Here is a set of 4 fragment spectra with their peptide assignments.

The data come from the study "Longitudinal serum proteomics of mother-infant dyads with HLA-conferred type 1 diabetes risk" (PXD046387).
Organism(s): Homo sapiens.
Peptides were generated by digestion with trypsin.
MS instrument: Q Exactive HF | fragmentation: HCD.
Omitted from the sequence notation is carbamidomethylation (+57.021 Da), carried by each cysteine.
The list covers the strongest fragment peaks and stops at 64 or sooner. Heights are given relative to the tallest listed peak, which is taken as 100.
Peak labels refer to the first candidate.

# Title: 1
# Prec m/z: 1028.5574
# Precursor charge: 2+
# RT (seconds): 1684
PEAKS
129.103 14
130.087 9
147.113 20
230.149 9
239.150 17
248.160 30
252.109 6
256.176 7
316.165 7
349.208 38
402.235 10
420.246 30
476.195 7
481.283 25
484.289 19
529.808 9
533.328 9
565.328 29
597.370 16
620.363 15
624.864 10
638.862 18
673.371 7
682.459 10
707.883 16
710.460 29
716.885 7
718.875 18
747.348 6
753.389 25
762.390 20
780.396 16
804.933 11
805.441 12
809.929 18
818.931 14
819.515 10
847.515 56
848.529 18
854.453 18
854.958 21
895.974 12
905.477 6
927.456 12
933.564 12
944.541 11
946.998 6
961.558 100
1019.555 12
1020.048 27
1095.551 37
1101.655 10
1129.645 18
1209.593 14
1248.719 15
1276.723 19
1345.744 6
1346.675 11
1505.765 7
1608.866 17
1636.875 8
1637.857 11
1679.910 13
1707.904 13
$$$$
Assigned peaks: y1 +K = 147.11; y2 +T = 248.16; y3 +T = 349.21; y4 +A = 420.25; y5 +L = 533.33; y6 +S = 620.36; y7 +C = 780.40; y8 +F = 927.46; y10 +PA = 1095.55; y11 +N = 1209.59; b2 +VR = 256.18; b4 +VE = 484.29; b5 +L = 597.37; b6 +L = 710.46; b7 +H = 847.52; b8 +N = 961.56; b9(2+) +P = 529.81; b10 +A = 1129.65; b10(2+) = 565.33; b11 +F = 1276.72; b11(2+) = 638.86; b12(2+) +C = 718.88; b13(2+) +S = 762.39; b14 +L = 1636.88; b14(2+) = 818.93; b15 +A = 1707.90; b15(2+) = 854.45; y1-H2O = 129.10; y1-NH3 = 130.09; y2-H2O = 230.15; y4-H2O = 402.24; b2-NH3 = 239.15; b8-NH3 = 944.54; b13-H2O = 1505.77; b13-H2O(2+) = 753.39; b14-H2O(2+) = 809.93; b16-H2O(2+) = 895.97; b17-NH3(2+) = 947.00; a6 = 682.46; a7 = 819.52; a8 = 933.56; a10 = 1101.66; a11 = 1248.72; a14 = 1608.87; a15 = 1679.91; p-H2O(2+) = 1019.56; p-NH3(2+) = 1020.05; internal HN = 252.11; internal PAF = 316.17; internal PAFC = 476.20; b15(2+) iso1 = 854.96
Candidates: {"VRVELLHNPAFCSLATTK": 0.99}
Modifications: only the fixed ones
Theoretical neutral mass: 2055.0935 Da

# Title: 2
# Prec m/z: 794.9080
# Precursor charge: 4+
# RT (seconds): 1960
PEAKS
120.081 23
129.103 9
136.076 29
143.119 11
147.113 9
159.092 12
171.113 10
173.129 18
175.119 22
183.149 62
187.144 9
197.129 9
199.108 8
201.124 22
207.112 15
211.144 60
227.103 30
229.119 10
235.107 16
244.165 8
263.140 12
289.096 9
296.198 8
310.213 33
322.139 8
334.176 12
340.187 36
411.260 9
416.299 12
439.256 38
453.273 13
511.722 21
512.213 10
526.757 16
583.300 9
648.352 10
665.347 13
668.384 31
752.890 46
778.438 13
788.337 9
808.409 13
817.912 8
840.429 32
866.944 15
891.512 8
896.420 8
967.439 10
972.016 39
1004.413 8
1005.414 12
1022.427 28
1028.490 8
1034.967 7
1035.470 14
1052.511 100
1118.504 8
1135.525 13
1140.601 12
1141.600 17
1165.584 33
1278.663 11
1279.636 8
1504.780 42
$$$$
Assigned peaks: y1 +R = 175.12; y3 +LK = 416.30; y5 +HD = 668.38; y7 +GD = 840.43; y9 +PD = 1052.51; y9(2+) = 526.76; y10 +L = 1165.58; y10(2+) = 583.30; y11 +I = 1278.66; y13 +PE = 1504.78; y13(2+) = 752.89; y15(2+) +VE = 866.94; y17(2+) +PI = 972.02; y17(3+) = 648.35; b2 +YA = 235.11; b3 +S = 322.14; b9 = 1022.43; b10 +I = 1135.53; y9-NH3 = 1035.47; y14-H2O(2+) = 808.41; b9-H2O = 1004.41; b9-NH3 = 1005.41; b10-NH3 = 1118.50; a2 = 207.11; internal GI-CO = 143.12; internal GI = 171.11; internal SI-CO = 173.13; internal PI-CO = 183.15; internal VP = 197.13; internal EP-CO = 199.11; internal SI = 201.12; internal PI = 211.14; internal EP = 227.10; internal VE = 229.12; internal CQ = 289.10; internal IVP = 310.21; internal PEI = 340.19; internal PIVE = 439.26; internal PEIL = 453.27; internal PIVEPE = 665.35; Y immonium = 136.08
Candidates: {"YASICQQNGIVPIVEPEILPDGDHDLKR": 0.99}
Modifications: only the fixed ones
Theoretical neutral mass: 3175.5972 Da

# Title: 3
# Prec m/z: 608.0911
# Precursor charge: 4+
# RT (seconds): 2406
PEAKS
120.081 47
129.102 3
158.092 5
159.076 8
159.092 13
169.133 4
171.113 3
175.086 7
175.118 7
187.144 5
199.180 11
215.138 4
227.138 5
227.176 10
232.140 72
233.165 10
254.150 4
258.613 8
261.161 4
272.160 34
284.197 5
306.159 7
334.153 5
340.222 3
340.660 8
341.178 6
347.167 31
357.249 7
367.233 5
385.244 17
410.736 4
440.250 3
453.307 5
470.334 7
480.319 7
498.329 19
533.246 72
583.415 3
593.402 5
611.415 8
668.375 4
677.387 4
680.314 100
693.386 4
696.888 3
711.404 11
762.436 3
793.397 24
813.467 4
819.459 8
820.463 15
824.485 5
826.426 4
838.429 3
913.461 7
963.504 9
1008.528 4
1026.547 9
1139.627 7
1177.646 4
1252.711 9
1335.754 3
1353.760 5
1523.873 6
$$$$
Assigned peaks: y1 +R = 175.12; y2 +G = 232.14; y3 +D = 347.17; y4 +W = 533.25; y5 +F = 680.31; y5(2+) = 340.66; y6 +L = 793.40; y8 +GL = 963.50; y10 +TI = 1177.65; b2 +TG = 159.08; b3 +L = 272.16; b4 +L = 385.24; b5 +L = 498.33; b6 +L = 611.42; b8 +SD = 813.47; b12 = 1252.71; b13 +T = 1353.76; b13(2+) = 677.39; b15 +IG = 1523.87; b15(2+) = 762.44; y1-NH3 = 158.09; y4-NH3(2+) = 258.61; b3-H2O = 254.15; b4-H2O = 367.23; b5-H2O = 480.32; b6-H2O = 593.40; b13-H2O = 1335.75; b13-H2O(2+) = 668.38; a4 = 357.25; a5 = 470.33; a6 = 583.42; internal GL = 171.11; internal TI-CO = 187.14; internal LL-CO = 199.18; internal TI = 215.14; internal LL = 227.18; internal LF-CO = 233.17; internal LF = 261.16; internal GLL = 284.20; internal FW-CO = 306.16; internal FW = 334.15; internal PDKV = 440.25; F immonium = 120.08; W immonium = 159.09
Candidates: {"TGLLLLSDPDKVTIGLLFWDGR": 0.99}
Modifications: none
Theoretical neutral mass: 2428.3366 Da

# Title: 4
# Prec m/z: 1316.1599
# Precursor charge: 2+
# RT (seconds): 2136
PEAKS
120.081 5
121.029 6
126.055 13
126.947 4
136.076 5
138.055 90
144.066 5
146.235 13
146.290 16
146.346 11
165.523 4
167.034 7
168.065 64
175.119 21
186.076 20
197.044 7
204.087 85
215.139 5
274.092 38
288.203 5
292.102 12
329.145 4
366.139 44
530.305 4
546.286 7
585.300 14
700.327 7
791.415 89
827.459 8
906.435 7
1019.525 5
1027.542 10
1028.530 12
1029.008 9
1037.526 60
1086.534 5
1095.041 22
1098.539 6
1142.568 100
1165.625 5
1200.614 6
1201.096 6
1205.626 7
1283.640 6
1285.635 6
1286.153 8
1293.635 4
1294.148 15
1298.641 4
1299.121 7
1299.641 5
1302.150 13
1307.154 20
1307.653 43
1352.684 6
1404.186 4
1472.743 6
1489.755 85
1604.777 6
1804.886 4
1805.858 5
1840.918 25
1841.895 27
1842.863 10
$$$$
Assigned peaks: y1 +R = 175.12; y2 +I = 288.20; y4 +QN = 530.31; y6 +FN = 791.42; y7 +D = 906.44; y8 +I = 1019.53; y10 +SV = 1205.63; y11 +F = 1352.68; y12 +H = 1489.76; y13 +D = 1604.78; y17(2+) = 1037.53; y18(2+) +D = 1095.04; b2 +TI = 215.14; b7 = 827.46; b9 +AE = 1027.54; b10 +D = 1142.57; b16 = 1840.92; y17-H2O(2+) = 1028.53; y17-NH3(2+) = 1029.01; y18-NH3(2+) = 1086.53; p-H2O(2+) = 1307.15; p-NH3(2+) = 1307.65; F immonium = 120.08
Candidates: {"TILDDLRAEDHFSVIDFNQNIR": 0.99}
Modifications: none
Theoretical neutral mass: 2630.3089 Da